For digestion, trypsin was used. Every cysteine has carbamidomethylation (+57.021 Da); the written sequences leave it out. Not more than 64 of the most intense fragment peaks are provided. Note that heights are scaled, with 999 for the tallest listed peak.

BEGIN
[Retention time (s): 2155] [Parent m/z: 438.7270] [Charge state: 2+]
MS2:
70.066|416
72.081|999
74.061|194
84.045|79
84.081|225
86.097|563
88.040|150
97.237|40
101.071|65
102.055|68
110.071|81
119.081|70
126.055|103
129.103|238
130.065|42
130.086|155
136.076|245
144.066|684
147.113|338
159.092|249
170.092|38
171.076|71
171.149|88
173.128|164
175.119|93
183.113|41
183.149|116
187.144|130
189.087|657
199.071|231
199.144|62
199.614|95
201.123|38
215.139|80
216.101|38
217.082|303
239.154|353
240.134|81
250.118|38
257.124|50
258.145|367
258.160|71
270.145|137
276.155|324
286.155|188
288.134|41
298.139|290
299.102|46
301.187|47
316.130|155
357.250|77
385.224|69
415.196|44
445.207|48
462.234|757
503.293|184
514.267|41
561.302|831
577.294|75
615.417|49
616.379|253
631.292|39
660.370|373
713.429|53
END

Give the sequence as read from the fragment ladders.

The precursor at m/z 438.7270, charge 2+, has a neutral mass of 875.439 Da.

y ions: C-terminus first, starting mass water plus a proton (19.018):
y1 147.113: +128.095 = K
y2 276.155: +129.042 = E
y3 462.234: +186.079 = W
y4 561.302: +99.068 = V
y5 660.370: +99.068 = V
Step from the final y ion to the whole peptide (MH+): 216.08 = possibly D + T, or E + S (order not shown)

From these steps alone: [216.08]VVWEK.

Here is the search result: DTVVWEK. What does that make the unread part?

216.08 = DT (calculated 216.075)
The peptide's calculated mass is 875.439 Da.

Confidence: firm
Peak labels:
72.08 Imm-V
74.06 Imm-T
84.05 Imm-E-H2O
84.08 Imm-K-NH3
88.04 a1+
102.06 Imm-E
129.10 y1-H2O+
130.09 y1-NH3+
147.11 y1+
159.09 Imm-W
171.15 internal-VV-CO
173.13 internal-TV-CO
183.11 internal-TV-H2O
189.09 a2+
199.07 b2-H2O+
199.14 internal-VV
201.12 internal-TV
217.08 b2+
258.15 y2-H2O+
258.16 internal-VW-CO
276.16 y2+
286.16 internal-VW
288.13 internal-WE-CO
298.14 b3-H2O+
316.13 internal-WE
385.22 internal-VVW
415.20 internal-VWE
445.21 y3-NH3+
462.23 y3+
514.27 internal-VVWE
561.30 y4+
660.37 y5+